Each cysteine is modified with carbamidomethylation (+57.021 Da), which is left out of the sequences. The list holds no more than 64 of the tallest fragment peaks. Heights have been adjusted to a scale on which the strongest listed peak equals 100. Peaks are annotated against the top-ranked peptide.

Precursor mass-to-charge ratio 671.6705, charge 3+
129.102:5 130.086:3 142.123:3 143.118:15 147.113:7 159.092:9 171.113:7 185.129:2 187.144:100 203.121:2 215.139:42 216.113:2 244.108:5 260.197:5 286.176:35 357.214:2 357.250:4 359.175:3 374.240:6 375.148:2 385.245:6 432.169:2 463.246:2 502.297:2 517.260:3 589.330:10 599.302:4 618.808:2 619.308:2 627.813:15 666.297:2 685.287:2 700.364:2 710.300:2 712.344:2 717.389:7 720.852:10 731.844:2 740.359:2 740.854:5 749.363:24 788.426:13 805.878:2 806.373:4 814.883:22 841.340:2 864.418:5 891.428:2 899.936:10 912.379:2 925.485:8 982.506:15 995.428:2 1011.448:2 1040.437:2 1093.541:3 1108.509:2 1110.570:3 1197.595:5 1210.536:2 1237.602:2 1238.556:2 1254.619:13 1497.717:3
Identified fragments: y1 +K 147.113; y2 +L 260.197; y3 +N 374.240; y4 +Q 502.297; y5 +S 589.330; y6 +Q 717.389; y7 +A 788.426; y8 +H 925.485; y8²⁺ 463.246; y9 +G 982.506; y10 +Q 1110.570; y11 +S 1197.595; y11²⁺ 599.302; y12 +G 1254.619; y12²⁺ 627.813; y13²⁺ +W 720.852; y14 +G 1497.717; y14²⁺ 749.363; y15²⁺ +M 814.883; y16²⁺ +V 864.418; y17²⁺ +A 899.936; b2 +TI 215.139; b3 +A 286.176; b4 +V 385.245; y1-H2O 129.102; y1-NH3 130.086; y3-NH3 357.214; y6-NH3 700.364; y10-NH3 1093.541; y12-NH3 1237.602; y12-H2O²⁺ 618.808; y13-NH3²⁺ 712.344; y14-H2O²⁺ 740.359; y14-NH3²⁺ 740.854; y15-H2O²⁺ 805.878; y15-NH3²⁺ 806.373; y17-NH3²⁺ 891.428; a2 187.144; a4 357.250; int. AV-CO 143.118; int. AV 171.113; int. IA 185.129; int. GW-CO 216.113; int. GW 244.108; int. AVMG 359.175; int. MGW 375.148; int. MGWG 432.169; immonium W 159.092; y12-H2O²⁺ M+1 619.308
Proposed sequence: TIAVMGWGSQGHAQSQNLK
How sure: near certain, 99%
Elemental formula: C86H137N27O27S
Precursor mass error: -0.1 ppm
Matched intensity: 94%
Backbone bonds with an ion: 17 of 18
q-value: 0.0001
Neutral mass: 2011.990 Da

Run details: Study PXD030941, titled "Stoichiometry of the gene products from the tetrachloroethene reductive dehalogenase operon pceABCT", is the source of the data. Source species: Dehalobacter restrictus. Cell-free extracts and soluble and membrane fractions from cultures grown on H2 with tetrachloroethene were analysed by discovery shotgun proteomics. These runs guided peptide selection for a targeted, heavy-peptide quantification. The proteins underwent trypsin digestion. Instrument: Orbitrap Exploris 480; fragmentation: HCD.